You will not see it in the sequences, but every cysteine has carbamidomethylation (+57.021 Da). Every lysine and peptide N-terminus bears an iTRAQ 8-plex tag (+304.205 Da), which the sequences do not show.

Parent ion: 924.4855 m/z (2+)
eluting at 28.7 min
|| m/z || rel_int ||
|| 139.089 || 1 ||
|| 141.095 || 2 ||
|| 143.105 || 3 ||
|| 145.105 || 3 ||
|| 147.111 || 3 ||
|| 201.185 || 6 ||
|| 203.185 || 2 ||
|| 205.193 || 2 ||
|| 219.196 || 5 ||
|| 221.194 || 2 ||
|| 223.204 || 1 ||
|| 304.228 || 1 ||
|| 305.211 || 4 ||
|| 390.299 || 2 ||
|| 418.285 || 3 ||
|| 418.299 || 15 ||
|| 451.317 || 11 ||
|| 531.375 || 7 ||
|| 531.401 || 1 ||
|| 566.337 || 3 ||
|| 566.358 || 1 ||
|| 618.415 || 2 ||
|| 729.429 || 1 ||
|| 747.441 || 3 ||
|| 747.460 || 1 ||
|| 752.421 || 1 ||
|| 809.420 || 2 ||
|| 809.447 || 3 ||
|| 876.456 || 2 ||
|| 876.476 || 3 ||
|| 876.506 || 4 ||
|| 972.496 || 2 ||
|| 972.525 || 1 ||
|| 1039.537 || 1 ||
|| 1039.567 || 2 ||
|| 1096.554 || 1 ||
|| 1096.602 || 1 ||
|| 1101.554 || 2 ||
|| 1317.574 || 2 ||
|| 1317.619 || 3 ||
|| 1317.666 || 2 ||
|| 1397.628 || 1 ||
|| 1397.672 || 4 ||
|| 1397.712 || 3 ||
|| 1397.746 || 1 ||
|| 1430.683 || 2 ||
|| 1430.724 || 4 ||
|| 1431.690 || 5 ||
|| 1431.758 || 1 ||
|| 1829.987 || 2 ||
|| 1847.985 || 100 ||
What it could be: {"ILSEEYGWDK": "confident"}
Modifications: only the fixed ones; Elemental formula: C71[13C]14H130N18[15N]2O25; Mass error: -19.6 ppm; Matched intensity: 72%; Backbone bonds with an ion: 9 of 9; Neutral mass: 1846.956 Da; Residues the ladder does not order: none
Fragment ions: 305.21 = tag ion, 390.30 = a1, 418.30 = b1, 451.32 = y1, 531.38 = b2, 566.34 = y2, 618.42 = b3, 729.43 = b4-18, 747.46 = b4, 752.42 = y3, 809.45 = y4, 876.51 = b5, 972.50 = y5, 1039.57 = b6, 1096.60 = b7, 1101.55 = y6, 1317.62 = y8, 1397.67 = b9, 1430.72 = y9, 1847.99 = prec

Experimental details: The sample analysed here came from Arachis hypogaea. Protease used: trypsin. Mass spectrometer used: TripleTOF 5600.